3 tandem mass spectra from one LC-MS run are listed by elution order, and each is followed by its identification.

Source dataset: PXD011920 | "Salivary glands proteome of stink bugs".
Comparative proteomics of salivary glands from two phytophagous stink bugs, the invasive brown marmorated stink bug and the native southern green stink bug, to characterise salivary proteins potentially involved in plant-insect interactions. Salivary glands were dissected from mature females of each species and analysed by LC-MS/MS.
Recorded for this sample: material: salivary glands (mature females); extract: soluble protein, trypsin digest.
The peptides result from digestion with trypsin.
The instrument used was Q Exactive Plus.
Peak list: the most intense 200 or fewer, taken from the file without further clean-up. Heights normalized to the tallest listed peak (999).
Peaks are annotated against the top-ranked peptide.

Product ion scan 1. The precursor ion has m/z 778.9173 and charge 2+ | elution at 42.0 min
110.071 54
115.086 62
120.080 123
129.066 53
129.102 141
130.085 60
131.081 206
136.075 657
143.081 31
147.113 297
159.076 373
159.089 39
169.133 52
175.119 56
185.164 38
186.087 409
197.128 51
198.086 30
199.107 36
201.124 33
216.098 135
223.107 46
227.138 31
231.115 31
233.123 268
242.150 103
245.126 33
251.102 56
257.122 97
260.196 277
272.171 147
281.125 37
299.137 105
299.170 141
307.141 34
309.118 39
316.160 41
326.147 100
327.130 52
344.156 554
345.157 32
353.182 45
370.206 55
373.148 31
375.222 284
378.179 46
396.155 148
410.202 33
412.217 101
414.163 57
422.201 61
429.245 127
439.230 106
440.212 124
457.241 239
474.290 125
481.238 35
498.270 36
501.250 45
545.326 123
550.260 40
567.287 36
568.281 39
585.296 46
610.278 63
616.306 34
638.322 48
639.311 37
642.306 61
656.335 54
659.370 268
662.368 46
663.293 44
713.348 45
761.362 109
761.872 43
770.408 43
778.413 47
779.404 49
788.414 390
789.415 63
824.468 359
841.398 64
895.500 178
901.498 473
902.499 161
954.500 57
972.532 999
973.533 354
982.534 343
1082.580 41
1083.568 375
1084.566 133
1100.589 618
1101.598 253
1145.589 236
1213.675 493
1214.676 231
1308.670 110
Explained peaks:
147.113: y1 +K
260.196: y2 +I
375.222: y3 +D
474.290: y4 +V
545.326: y5 +A
659.370: y6 +N
788.414: y7 +E
901.498: y8 +L
972.532: y9 +A
1100.589: y10 +Q
1213.675: y11 +L
159.076: b2 +SA
216.098: b3 +G
344.156: b4 +Q
457.241: b5 +L
585.296: b6 +Q
656.335: b7 +A
129.102: y1-H2O
130.085: y1-NH3
1082.580: y10-H2O
1083.568: y10-NH3
662.368: y12-H2O++
198.086: b3-H2O
326.147: b4-H2O
327.130: b4-NH3
439.230: b5-H2O
440.212: b5-NH3
567.287: b6-H2O
638.322: b7-H2O
639.311: b7-NH3
131.081: a2
316.160: a4
429.245: a5
770.408: precursor-NH3++
129.066: int AG
186.087: int GQ
242.150: int QL
257.122: int AGQ
299.170: int GQL
370.206: int QLQ
345.157: b4 iso1
789.415: y7 iso1
902.499: y8 iso1
973.533: y9 iso1
1084.566: y10-NH3 iso1
1101.598: y10 iso1
1214.676: y11 iso1
Top hit: SAGQLQALENAVDIK
Confidence in the match: firm, 99%

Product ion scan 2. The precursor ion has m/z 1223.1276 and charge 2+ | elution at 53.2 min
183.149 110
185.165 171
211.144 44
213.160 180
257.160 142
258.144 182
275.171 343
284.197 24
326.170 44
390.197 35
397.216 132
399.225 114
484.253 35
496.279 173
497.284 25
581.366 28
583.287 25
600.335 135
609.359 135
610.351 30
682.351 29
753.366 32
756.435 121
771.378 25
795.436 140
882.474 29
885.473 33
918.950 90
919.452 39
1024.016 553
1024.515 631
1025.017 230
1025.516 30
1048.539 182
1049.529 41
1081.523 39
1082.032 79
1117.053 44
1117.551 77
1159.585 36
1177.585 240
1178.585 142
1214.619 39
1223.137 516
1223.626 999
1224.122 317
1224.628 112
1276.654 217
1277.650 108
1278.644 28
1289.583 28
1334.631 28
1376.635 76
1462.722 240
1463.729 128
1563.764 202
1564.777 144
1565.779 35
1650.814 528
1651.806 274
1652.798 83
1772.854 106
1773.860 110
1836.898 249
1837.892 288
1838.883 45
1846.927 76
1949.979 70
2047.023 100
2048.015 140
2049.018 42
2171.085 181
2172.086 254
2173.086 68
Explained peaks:
275.171: y2 +QK
390.197: y3 +D
600.335: y5 +PI
756.435: y6 +R
885.473: y7 +E
1048.539: y8 +Y
1177.585: y9 +E
1276.654: y10 +V
1462.722: y11 +W
1563.764: y12 +T
1650.814: y13 +S
1836.898: y14 +W
918.950: y14++
1949.979: y15 +I
2047.023: y16 +P
1024.016: y16++
1081.523: y17++ +D
1117.053: y18++ +A
213.160: b2 +VI
284.197: b3 +A
399.225: b4 +D
496.279: b5 +P
609.359: b6 +I
795.436: b7 +W
882.474: b8 +S
2171.085: b18
257.160: y2-H2O
258.144: y2-NH3
1159.585: y9-H2O
185.165: a2
581.366: a6
1214.619: precursor-NH3++
183.149: int PI-CO
211.144: int PI
326.170: int DPI
484.253: int PIWS
771.378: int PIWSTW
497.284: b5 iso1
919.452: y14++ iso1
1024.515: y16++ iso1
1025.017: y16++ iso2
1025.516: y16++ iso3
1082.032: y17++ iso1
1117.551: y18++ iso1
1178.585: y9 iso1
1277.650: y10 iso1
1278.644: y10 iso2
1463.729: y11 iso1
1564.777: y12 iso1
1565.779: y12 iso2
1651.806: y13 iso1
1652.798: y13 iso2
1837.892: y14 iso1
1838.883: y14 iso2
2048.015: y16 iso1
2049.018: y16 iso2
2172.086: b18 iso1
2173.086: b18 iso2
Top hit: VIADPIWSTWVEYERPIDQK
Confidence in the match: firm, 99%

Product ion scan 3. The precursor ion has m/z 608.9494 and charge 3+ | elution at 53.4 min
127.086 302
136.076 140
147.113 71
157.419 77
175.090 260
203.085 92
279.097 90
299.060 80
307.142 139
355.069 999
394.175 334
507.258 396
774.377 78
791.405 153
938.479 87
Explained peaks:
147.113: y1 +K
307.142: y2 +C[Carbamidomethyl]
394.175: y3 +S
507.258: y4 +L
791.405: y7 +GNI
938.479: y8 +F
203.085: b2 +AM
774.377: y7-NH3
175.090: a2
279.097: int YD
136.076: immonium Y
Top hit: AMYDTFSAFGNILSC[Carbamidomethyl]K
Confidence in the match: good, 90%